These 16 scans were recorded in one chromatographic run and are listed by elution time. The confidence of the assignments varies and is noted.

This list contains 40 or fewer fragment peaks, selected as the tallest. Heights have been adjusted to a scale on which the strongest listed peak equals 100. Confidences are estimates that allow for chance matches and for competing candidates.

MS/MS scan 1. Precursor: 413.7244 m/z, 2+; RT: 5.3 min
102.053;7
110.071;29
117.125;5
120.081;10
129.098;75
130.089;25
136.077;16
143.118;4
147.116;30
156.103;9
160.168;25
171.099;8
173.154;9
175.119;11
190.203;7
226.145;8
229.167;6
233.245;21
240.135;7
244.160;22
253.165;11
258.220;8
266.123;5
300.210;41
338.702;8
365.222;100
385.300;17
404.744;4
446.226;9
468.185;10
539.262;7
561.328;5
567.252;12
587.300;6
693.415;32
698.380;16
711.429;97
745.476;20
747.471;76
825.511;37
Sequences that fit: {"GAHSDVIK": 0.80}
Labelled peaks:
mz,ion
110.071,imm. H
147.116,y(1)
266.123,b(3)
468.185,b(5)
539.262,a(6)
561.328,y(5)
567.252,b(6)
698.380,y(6)

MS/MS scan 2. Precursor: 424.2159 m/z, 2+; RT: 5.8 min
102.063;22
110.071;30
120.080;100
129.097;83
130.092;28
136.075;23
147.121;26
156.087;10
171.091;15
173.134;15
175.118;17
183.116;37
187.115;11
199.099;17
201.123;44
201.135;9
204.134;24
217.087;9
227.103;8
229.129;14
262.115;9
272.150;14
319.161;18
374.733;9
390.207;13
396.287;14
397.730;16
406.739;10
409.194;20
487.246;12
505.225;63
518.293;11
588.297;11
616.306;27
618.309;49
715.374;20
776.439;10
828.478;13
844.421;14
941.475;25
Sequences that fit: {"EVLGEDGK via the M+1 peak": 0.95}
Stretches of unproven order: E1-V2, G4-E5, G7-K8
Labelled peaks:
mz,ion
201.123,a(2)
204.134,y(2)
319.161,y(3)
505.225,y(5)
618.309,y(6)

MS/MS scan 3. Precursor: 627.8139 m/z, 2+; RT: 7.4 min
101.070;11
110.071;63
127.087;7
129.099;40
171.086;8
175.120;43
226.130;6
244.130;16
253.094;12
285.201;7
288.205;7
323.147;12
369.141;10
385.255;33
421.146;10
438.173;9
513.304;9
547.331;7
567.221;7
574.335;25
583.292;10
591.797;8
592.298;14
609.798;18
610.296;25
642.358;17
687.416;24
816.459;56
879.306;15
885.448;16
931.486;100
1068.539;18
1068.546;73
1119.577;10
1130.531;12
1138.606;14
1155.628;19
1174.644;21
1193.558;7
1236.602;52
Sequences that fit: {"ANHDEITNAIR via the M+1 peak": 0.99}
Stretches of unproven order: T7-A9
Labelled peaks:
mz,ion
110.071,imm. H
175.120,y(1)
253.094,internal-HD
288.205,y(2)
323.147,b(3)
421.146,b(4)-NH3
438.173,b(4)
567.221,b(5)
574.335,y(5)
591.797,y(10)++
592.298,y(10)++ isotope
687.416,y(6)
816.459,y(7)
931.486,y(8)
1068.546,y(9)

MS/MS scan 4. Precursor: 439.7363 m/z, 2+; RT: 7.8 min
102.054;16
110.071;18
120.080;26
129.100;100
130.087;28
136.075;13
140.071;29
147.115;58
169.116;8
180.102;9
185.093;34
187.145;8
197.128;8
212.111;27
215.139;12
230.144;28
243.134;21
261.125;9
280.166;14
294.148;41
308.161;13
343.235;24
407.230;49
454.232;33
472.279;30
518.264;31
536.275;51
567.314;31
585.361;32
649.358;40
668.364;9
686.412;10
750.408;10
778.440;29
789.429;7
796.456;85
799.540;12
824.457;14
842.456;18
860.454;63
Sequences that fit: {"QTLELM[Oxidation]K": 0.99}
Termini: one end was not made by the enzyme; Stretches of unproven order: none
Labelled peaks:
mz,ion
102.054,imm. E
130.087,y(1)-NH3
147.115,y(1)
294.148,y(2)
343.235,y(3)-CH4SO
407.230,y(3)
454.232,b(4)-H2O
472.279,y(4)-CH4SO
518.264,y(4)-H2O
536.275,y(4)
567.314,b(5)-H2O
585.361,y(5)-CH4SO
649.358,y(5)
668.364,b(6)-CH4SO
686.412,y(6)-CH4SO
750.408,y(6)

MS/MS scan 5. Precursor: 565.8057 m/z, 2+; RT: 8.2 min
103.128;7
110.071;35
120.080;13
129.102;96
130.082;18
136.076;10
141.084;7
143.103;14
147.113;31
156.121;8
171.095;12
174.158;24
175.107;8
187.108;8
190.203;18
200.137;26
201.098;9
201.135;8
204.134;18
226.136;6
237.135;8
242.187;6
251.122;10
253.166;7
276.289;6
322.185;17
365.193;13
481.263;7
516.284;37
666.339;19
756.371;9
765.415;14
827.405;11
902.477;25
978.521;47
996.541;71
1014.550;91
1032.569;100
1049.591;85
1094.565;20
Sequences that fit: {"NIHVYEAVGK via the M+1 peak": 0.99}
Stretches of unproven order: N1-I2, Y5-E6
Labelled peaks:
mz,ion
110.071,imm. H
129.102,y(1)-H2O
136.076,imm. Y
147.113,y(1)
187.108,y(2)-NH3
200.137,a(2)
204.134,y(2)
365.193,b(3)
666.339,y(6)
756.371,b(6)
765.415,y(7)
827.405,b(7)
902.477,y(8)

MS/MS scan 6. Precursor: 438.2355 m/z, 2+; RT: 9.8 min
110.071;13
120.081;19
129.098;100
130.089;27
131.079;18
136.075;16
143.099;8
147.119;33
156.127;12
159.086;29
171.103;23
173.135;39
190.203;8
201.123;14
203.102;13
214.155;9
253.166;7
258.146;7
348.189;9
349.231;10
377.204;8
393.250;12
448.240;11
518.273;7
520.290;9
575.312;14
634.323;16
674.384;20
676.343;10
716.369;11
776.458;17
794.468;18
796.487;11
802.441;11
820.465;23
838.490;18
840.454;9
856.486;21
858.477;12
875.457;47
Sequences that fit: {"QIWATEK": 0.80}
Labelled peaks:
mz,ion
214.155,a(2)
258.146,y(2)-H2O
377.204,y(3)
448.240,y(4)
634.323,y(5)
875.457,precursor

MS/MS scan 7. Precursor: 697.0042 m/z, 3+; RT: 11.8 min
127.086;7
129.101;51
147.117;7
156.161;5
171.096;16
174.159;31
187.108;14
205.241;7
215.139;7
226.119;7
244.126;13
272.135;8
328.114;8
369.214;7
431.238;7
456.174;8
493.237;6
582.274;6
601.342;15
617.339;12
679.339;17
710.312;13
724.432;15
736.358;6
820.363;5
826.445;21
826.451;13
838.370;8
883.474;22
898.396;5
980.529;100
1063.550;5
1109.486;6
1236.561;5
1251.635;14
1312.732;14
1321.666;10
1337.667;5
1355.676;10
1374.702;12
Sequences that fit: {"GAP[Oxidation]GADGPAGAP[Oxidation]GTPGPQGIAGQR": 0.30, "GAPGADGP[Oxidation]AGAP[Oxidation]GTPGPQGIAGQR": 0.05}
Labelled peaks (top candidate):
mz,ion
226.119,internal-GPA
431.238,y(4)
601.342,y(6)
710.312,b(9)
820.363,b(11)-H2O
826.451,y(8)
838.370,b(11)
883.474,y(9)
980.529,y(10)
1109.486,b(14)
1251.635,y(13)

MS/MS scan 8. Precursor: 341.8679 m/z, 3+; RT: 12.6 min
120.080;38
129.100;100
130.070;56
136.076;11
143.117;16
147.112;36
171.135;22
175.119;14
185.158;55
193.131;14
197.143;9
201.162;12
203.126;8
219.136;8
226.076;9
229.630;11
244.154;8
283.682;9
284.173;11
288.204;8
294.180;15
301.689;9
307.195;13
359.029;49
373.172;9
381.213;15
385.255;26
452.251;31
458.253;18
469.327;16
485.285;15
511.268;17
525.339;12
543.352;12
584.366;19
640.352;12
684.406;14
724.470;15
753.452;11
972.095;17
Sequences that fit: {"LKDTIASFK via the M+1 peak": 0.99}
Stretches of unproven order: L1-T4
Labelled peaks:
mz,ion
120.080,imm. F
129.100,y(1)-H2O
147.112,y(1)
229.630,b(4)++
294.180,y(2)
381.213,y(3)
452.251,y(4)
458.253,b(4)

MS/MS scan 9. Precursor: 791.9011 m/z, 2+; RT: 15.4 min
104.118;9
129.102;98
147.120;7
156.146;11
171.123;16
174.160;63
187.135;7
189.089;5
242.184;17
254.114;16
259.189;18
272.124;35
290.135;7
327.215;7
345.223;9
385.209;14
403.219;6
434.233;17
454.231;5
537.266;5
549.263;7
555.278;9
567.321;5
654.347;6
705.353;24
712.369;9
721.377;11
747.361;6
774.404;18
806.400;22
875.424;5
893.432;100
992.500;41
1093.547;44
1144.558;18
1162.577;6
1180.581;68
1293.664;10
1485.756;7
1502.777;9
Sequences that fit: {"KHHSTIVYHWM[Oxidation]K": 0.40}
Labelled peaks:
mz,ion
129.102,y(1)-H2O
385.209,b(3)-H2O
403.219,b(3)
992.500,y(7)
1093.547,y(8)
1162.577,y(9)-H2O
1180.581,y(9)

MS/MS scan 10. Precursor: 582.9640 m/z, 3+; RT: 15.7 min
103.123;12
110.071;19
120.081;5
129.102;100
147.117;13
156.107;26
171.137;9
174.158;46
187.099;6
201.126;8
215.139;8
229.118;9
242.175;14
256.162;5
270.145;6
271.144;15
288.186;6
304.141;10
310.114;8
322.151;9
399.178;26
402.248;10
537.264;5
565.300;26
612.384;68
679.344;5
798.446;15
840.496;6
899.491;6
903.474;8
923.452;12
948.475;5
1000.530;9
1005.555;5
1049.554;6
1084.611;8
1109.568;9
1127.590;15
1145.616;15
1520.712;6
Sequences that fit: {"VEM[Oxidation]KDDLTGEPLVQR via the M+1 peak": 0.90}
Stretches of unproven order: V1-E2, M3-D5, D6-L7, G9-E10, P11-L12, V13-R15
Labelled peaks:
mz,ion
201.126,a(2)
229.118,b(2)
402.248,y(3)
612.384,y(5)
798.446,y(7)
899.491,y(8)
1127.590,y(10)

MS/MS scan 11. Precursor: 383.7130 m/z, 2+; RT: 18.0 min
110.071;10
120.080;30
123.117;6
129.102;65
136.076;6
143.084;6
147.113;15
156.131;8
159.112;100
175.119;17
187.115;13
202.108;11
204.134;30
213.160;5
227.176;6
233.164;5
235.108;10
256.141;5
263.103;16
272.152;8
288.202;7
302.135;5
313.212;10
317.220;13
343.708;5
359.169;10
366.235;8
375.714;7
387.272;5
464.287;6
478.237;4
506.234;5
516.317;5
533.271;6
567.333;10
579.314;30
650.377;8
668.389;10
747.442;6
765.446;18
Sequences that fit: {"SVDFIGK via the M+1 peak": 0.99}
Stretches of unproven order: S1-V2
Labelled peaks:
mz,ion
120.080,imm. F
129.102,y(1)-H2O
147.113,y(1)
159.112,a(2)
204.134,y(2)
235.108,internal-DF-CO
263.103,internal-DF
302.135,b(3)
317.220,y(3)
464.287,y(4)
579.314,y(5)

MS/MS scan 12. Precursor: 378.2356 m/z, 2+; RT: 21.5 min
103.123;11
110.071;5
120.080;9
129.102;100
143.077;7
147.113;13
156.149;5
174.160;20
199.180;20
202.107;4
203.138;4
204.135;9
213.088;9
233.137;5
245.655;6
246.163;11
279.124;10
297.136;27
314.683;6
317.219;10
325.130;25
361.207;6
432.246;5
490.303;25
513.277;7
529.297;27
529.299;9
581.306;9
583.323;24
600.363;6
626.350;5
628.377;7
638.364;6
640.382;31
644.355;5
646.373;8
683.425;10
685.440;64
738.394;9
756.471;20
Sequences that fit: {"ILPDLGK": 0.90}
Termini: one end was not made by the enzyme; Stretches of unproven order: none
Labelled peaks:
mz,ion
129.102,y(1)-H2O
147.113,y(1)
199.180,a(2)
204.135,y(2)
317.219,y(3)
432.246,y(4)
529.297,y(5)

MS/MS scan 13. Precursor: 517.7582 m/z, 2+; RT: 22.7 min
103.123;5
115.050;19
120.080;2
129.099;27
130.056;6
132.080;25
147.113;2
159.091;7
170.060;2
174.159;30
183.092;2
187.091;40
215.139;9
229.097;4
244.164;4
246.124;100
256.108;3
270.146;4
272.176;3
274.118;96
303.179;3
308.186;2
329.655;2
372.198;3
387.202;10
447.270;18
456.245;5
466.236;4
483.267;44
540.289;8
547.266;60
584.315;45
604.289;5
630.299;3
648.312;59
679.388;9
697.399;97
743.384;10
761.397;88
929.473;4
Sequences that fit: {"SWLTPM[Oxidation]GAR": 0.65, "SWLTP[Oxidation]MGAR": 0.10}
Labelled peaks (top candidate):
mz,ion
159.091,imm. W
215.139,internal-LT
246.124,a(2)
256.108,b(2)-H2O
274.118,b(2)
303.179,y(3)
372.198,y(7)-H2O++
387.202,b(3)
483.267,y(5)-CH4SO
547.266,y(5)
584.315,y(6)-CH4SO
630.299,y(6)-H2O
648.312,y(6)
697.399,y(7)-CH4SO
743.384,y(7)-H2O
761.397,y(7)
929.473,y(8)-H2O

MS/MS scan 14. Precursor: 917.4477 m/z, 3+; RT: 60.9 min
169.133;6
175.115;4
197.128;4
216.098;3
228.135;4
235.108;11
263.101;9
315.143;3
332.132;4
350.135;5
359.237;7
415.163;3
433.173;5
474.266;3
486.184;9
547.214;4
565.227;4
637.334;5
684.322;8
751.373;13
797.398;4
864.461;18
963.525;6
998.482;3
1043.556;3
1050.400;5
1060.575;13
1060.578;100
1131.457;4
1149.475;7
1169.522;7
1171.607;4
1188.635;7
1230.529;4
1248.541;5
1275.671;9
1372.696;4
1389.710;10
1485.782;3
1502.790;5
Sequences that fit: {"DFSTNPN[Deamidated]SADVVLNSQPVLNYDALR": 0.90}
Stretches of unproven order: D1-F2, T4-N5, P6-D10, A23-R25
Labelled peaks:
mz,ion
169.133,internal-PV-CO
197.128,internal-PV
216.098,internal-TN
228.135,internal-LN
235.108,a(2)
263.101,b(2)
350.135,b(3)
359.237,y(3)
433.173,b(4)-H2O
474.266,y(4)
486.184,internal-PN[Deamidated]SAD
547.214,b(5)-H2O
565.227,b(5)
637.334,y(5)
751.373,y(6)
864.461,y(7)
963.525,y(8)
1043.556,y(9)-NH3
1050.400,b(10)
1060.578,y(9)
1131.457,b(11)-H2O
1149.475,b(11)
1171.607,y(10)-NH3
1188.635,y(10)
1230.529,b(12)-H2O
1248.541,b(12)
1275.671,y(11)
1372.696,y(12)-NH3
1389.710,y(12)
1485.782,y(13)-NH3
1502.790,y(13)

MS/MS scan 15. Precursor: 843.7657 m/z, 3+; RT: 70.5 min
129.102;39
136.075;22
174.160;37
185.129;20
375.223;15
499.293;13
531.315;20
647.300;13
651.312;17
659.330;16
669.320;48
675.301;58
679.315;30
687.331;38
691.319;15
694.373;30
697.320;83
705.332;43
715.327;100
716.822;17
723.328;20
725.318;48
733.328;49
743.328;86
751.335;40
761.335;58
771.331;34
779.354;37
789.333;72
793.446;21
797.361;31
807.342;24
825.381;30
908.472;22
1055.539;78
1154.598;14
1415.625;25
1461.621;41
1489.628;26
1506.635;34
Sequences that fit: {"LAVTNPVSNYTTNVFDVYGVIDK": 0.90}
Termini: one end was not made by the enzyme; Stretches of unproven order: L1-A2, V3-N5, P6-N13, G19-V20, I21-K23
Labelled peaks:
mz,ion
129.102,y(1)-H2O
136.075,imm. Y
185.129,b(2)
375.223,y(3)
499.293,b(5)
531.315,y(5)
694.373,y(6)
793.446,y(7)
908.472,y(8)
1055.539,y(9)
1154.598,y(10)

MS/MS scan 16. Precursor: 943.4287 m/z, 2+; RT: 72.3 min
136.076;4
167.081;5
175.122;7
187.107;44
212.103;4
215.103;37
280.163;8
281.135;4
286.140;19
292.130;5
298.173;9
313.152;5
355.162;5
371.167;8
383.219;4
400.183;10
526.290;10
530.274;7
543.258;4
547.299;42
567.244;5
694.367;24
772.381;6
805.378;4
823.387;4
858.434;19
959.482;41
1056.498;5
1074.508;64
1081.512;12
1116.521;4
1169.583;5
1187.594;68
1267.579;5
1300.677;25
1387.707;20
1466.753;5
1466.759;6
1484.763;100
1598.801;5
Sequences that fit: {"GFEDAVADPAFWEEFR": 0.35}
Labelled peaks:
mz,ion
175.122,y(1)
1081.512,y(8)
1267.579,y(10)

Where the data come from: The protease here was trypsin.